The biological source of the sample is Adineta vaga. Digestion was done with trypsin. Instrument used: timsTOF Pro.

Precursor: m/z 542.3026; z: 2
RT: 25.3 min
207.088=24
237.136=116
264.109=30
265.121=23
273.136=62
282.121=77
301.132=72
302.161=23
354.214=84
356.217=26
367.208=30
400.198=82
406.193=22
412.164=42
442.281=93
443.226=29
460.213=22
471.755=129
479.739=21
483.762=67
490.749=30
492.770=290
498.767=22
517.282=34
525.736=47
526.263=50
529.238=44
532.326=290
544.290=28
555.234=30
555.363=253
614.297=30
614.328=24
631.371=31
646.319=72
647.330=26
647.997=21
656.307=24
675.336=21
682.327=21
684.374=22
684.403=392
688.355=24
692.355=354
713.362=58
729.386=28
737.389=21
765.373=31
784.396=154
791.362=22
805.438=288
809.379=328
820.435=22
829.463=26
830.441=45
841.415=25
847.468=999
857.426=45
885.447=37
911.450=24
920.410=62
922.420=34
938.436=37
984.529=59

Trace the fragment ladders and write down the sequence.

With m/z 542.3026 and charge 2+, the precursor has a neutral mass of 1082.591 Da.

The y series goes from the C-terminus, and its starting value is water plus a proton (19.018):
y? 442.281: +423.263 = a gap (residues unknown)
y? 555.363: +113.082 = L/I
y? 684.403: +129.040 = E
y? 847.468: +163.065 = Y
y? 984.529: +137.061 = H
From the last y ion to the intact peptide (MH+): 99.07 = V

From a start of one proton (1.007), the b ions read from the N-terminal end:
b2 237.136: +236.129 = possibly H + V
b3 400.198: +163.062 = Y
b4 529.238: +129.040 = E
b6 713.362: +184.124 = possibly A + L/I
Subtract the last b ion from the whole peptide (MH+, less water): 352.23 = a gap (residues unknown)

Between the cleavages of b 713.362 and y 442.281, by the precursor mass: 71.04 = A

So far the sequence reads VHYELA[gap 352.23], with masses in place of the unread parts. L is written for L/I.

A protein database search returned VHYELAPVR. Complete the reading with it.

Gap 352.23 -> PVR (352.222)
Total: 1082.587 Da calculated, 1082.591 Da from the precursor.

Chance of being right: 99%
Marked peaks:
237.136 → b(2)
265.121 → b(4)++
273.136 → internal HY-CO
301.132 → internal HY
354.214 → y(3)-NH3
400.198 → b(3)
442.281 → y(4)
483.762 → y(8)-H2O++
492.770 → y(8)++
529.238 → b(4)
555.363 → y(5)
684.403 → y(6)
713.362 → b(6)
829.463 → y(7)-H2O
830.441 → y(7)-NH3
847.468 → y(7)
984.529 → y(8)